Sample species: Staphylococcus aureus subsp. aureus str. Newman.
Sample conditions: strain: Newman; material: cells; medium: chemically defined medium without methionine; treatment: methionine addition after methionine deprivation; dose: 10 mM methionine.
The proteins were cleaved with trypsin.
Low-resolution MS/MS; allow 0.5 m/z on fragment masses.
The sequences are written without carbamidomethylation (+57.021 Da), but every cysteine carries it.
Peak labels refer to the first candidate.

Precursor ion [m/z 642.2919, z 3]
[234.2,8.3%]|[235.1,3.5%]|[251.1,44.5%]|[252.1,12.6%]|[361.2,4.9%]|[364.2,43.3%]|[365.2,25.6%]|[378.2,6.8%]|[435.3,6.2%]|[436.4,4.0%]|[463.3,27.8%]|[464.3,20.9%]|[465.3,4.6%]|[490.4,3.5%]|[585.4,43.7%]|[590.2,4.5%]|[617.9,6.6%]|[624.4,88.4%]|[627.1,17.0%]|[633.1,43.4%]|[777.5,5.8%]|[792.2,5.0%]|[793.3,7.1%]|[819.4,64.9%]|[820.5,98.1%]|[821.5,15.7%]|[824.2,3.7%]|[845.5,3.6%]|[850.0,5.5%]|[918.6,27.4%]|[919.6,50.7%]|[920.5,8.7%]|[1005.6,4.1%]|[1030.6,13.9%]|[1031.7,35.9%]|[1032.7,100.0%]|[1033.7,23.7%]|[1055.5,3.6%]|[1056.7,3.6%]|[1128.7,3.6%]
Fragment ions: no assignments
Best candidate: unknown
Neutral mass: 1923.854 Da